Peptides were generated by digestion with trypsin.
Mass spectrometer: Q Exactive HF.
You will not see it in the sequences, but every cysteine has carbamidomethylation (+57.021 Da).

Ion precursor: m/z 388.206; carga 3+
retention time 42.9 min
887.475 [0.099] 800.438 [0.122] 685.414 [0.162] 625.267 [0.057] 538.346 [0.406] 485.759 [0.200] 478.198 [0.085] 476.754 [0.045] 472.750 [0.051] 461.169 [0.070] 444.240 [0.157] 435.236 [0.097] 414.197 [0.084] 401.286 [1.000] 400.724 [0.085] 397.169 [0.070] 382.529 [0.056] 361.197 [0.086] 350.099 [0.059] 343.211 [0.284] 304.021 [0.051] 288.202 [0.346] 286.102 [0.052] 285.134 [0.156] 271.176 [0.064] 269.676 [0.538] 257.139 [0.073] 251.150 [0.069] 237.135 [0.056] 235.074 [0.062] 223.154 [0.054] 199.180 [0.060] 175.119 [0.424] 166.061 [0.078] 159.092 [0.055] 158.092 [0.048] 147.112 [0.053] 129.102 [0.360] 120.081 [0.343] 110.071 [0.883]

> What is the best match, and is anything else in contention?
KM(ox)SDFHLIR, 99%

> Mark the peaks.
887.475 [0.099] [y7] 800.438 [0.122] [y6] 685.414 [0.162] [y5] 625.267 [0.057] [b5] 538.346 [0.406] [y4] 485.759 [0.200] [?] 478.198 [0.085] [b4] 476.754 [0.045] [?] 472.750 [0.051] [?] 461.169 [0.070] [b4-NH3] 444.240 [0.157] [y7²⁺] 435.236 [0.097] [y7-H2O²⁺] 414.197 [0.084] [b4-CH4SO] 401.286 [1.000] [y3] 400.724 [0.085] [y6²⁺] 397.169 [0.070] [?] 382.529 [0.056] [p-NH3³⁺] 361.197 [0.086] [?] 350.099 [0.059] [internal-M(ox)SD] 343.211 [0.284] [y5²⁺] 304.021 [0.051] [?] 288.202 [0.346] [y2] 286.102 [0.052] [?] 285.134 [0.156] [internal-FH] 271.176 [0.064] [y2-NH3] 269.676 [0.538] [y4²⁺] 257.139 [0.073] [internal-FH-CO] 251.150 [0.069] [internal-HL] 237.135 [0.056] [?] 235.074 [0.062] [internal-M(ox)S] 223.154 [0.054] [internal-HL-CO] 199.180 [0.060] [?] 175.119 [0.424] [y1] 166.061 [0.078] [?] 159.092 [0.055] [?] 158.092 [0.048] [y1-NH3] 147.112 [0.053] [?] 129.102 [0.360] [?] 120.081 [0.343] [immonium F] 110.071 [0.883] [immonium H]

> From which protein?
Pyridoxamine 5'-phosphate oxidase family protein (HCCG_00641, A0ABN0B978), residues 205 to 213; number of other genes with the same peptide: 1.

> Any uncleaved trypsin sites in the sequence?
1 missed, following K1.

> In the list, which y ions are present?
y1, y2, y3, y4, y5, y6 and y7.